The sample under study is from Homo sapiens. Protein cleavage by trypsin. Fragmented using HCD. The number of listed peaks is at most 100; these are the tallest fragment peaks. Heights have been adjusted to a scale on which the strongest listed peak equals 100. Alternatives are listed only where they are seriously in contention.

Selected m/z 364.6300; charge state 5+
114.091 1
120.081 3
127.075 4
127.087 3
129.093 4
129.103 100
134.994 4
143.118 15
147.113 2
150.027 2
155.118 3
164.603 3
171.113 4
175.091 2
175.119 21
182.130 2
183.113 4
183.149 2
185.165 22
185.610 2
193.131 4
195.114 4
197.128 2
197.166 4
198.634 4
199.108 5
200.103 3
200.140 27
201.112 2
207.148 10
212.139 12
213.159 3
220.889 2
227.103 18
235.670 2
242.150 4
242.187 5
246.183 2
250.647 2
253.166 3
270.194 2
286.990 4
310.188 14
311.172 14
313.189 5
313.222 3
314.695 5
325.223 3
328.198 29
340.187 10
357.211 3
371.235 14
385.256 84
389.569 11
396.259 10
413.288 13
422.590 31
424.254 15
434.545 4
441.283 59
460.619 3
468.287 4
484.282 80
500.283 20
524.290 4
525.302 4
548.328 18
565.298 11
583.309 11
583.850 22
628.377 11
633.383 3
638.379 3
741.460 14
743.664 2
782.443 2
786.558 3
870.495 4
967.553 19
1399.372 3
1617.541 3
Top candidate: KAQILVAKPELKDPIR
Confidence: very high
Molecular formula: C83H147N23O22 | Protein match: Chromobox protein homolog 2 (CBX2, Q14781) | Taxon: Homo sapiens | Residues the ladder does not order: K1-A2, P14-I15
Matched peaks:
143.118 → int VA-28
164.603 → b3^2
171.113 → int VA
175.119 → y1
182.130 → b2-18
183.113 → b2-17
185.165 → int LV-28
193.131 → y3^2
199.108 → int PE-28
200.103 → int AQ
200.140 → b2
212.139 → b4-18^2
213.159 → int LV
227.103 → int PE
242.150 → int QI
242.187 → int LK
250.647 → y4^2
270.194 → y2-18
310.188 → b3-18
311.172 → b3-17
313.189 → int AQI
314.695 → y5^2
328.198 → b3
340.187 → int PEL
357.211 → int LKD
371.235 → y6^2
385.256 → y3
389.569 → y10^3
396.259 → int VAKP
413.288 → a4
422.590 → y11^3
424.254 → b4-17
441.283 → b4
484.282 → y8^2
500.283 → y4
548.328 → y9^2
583.309 → int PELKD
583.850 → y10^2
628.377 → y5
633.383 → y11^2
741.460 → y6
870.495 → y7
967.553 → y8